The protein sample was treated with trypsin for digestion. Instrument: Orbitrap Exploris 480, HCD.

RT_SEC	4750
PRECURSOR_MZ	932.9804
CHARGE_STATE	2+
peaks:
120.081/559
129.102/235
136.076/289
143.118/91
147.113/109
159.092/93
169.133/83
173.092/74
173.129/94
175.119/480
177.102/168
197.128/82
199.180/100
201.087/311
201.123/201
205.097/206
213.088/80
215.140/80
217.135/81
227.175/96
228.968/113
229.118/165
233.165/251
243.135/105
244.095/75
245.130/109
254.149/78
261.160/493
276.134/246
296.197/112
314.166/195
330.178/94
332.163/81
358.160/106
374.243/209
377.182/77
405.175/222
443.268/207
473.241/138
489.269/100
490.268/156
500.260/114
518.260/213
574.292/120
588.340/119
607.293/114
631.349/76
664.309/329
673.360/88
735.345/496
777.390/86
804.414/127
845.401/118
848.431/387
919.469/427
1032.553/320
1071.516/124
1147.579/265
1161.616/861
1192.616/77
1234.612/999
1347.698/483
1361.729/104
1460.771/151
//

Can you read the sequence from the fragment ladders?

A neutral mass of 1863.946 Da follows from the precursor at m/z 932.9804 with charge 2+.

Beginning at water plus a proton (19.018), read the y ions from the C-terminus:
y1 175.119: +156.101 = R
y? 607.293: +432.174 = unidentified residues
y? 664.309: +57.016 = G
y? 735.345: +71.036 = A
y? 848.431: +113.086 = L/I
y? 919.469: +71.038 = A
y? 1032.553: +113.084 = L/I
y? 1147.579: +115.026 = D
y? 1234.612: +87.033 = S
y? 1347.698: +113.086 = L/I
y? 1460.771: +113.073 = L/I
Subtract the last y ion from the whole peptide (MH+): 404.18 = unidentified residues

b ions in order from the N-terminus, measured from a proton (1.007):
b2 205.097: +204.090 = a mass that would fit F + G
b3 276.134: +71.037 = A
b4 405.175: +129.041 = E
b5 518.260: +113.085 = L/I
b6 631.349: +113.089 = L/I

These steps get as far as [204.090 Da]AELLSDLALAG[432.174 Da]R, leaving the gaps open. I and L are not distinguished.

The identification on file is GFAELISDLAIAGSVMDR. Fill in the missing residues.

Gap 204.090 -> GF (204.090)
Gap 432.174 -> SVMD (432.168)
Peptide mass: 1863.940 Da (calculated).

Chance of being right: 0.99
Fragment annotation: 120.081 is imm F, 173.092 is internal AE-CO, 173.129 is internal IS-CO, 175.119 is y1, 177.102 is a2, 199.180 is internal LI-CO, 201.087 is internal AE, 201.123 is internal IS, 205.097 is b2, 215.140 is internal EL-CO, 227.175 is internal LI, 229.118 is internal DL, 243.135 is internal EL, 276.134 is b3, 377.182 is a4, 405.175 is b4, 490.268 is a5, 518.260 is b5, 574.292 is y11(2+), 607.293 is y5, 631.349 is b6, 664.309 is y6, 735.345 is y7, 848.431 is y8, 919.469 is y9, 1032.553 is y10, 1147.579 is y11, 1234.612 is y12, 1347.698 is y13, 1460.771 is y14